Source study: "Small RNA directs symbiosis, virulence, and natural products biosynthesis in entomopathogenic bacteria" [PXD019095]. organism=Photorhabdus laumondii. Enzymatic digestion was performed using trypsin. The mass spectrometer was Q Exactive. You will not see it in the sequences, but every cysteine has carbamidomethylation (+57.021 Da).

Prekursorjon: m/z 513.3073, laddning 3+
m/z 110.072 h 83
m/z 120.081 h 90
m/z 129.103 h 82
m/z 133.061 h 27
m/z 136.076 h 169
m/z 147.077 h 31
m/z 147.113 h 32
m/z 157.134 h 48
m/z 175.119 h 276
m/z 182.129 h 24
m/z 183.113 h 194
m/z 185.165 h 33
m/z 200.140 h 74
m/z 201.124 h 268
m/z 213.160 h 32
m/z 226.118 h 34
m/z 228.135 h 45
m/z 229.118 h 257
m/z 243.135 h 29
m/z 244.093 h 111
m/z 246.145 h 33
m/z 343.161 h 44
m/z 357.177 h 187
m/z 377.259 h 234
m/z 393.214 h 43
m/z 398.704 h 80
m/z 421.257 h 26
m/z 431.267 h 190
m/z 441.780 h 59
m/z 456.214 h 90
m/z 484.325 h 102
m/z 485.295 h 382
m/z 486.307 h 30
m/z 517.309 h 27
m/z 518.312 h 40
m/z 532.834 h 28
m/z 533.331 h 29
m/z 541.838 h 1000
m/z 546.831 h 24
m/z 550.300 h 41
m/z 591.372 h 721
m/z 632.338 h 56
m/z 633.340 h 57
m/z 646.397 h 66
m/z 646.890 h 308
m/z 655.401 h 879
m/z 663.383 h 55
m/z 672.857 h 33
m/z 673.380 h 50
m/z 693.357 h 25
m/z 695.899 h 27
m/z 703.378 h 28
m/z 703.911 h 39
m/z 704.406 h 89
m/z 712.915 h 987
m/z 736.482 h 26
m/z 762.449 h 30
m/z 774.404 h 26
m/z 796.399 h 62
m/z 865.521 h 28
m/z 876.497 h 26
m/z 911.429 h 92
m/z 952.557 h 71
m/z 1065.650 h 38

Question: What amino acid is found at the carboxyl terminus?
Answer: The residue is arginine (R).

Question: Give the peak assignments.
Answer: y1 = 175.12, y4 = 484.33, y6++ = 377.26, y7++ = 441.78, y8++ = 485.30, y9++ = 541.84, y10++ = 591.37, y11++ = 655.40, y12++ = 712.92, b2 = 229.12, b3 = 357.18, y6-NH3 = 736.48, y7-NH3 = 865.52, y8-NH3 = 952.56, y9-NH3 = 1065.65, y9-H2O++ = 532.83, y11-H2O++ = 646.40, y11-NH3++ = 646.89, y12-H2O++ = 703.91, y12-NH3++ = 704.41, a2 = 201.12, int(VL-CO) = 185.17, int(QV-CO) = 200.14, int(VL) = 213.16, int(QV) = 228.14, int(EL) = 243.14, int(DQ) = 244.09, int(DQV) = 343.16, y9-H2O++ M+1 = 533.33

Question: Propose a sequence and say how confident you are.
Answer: LDQVLSELRPVLR - 99%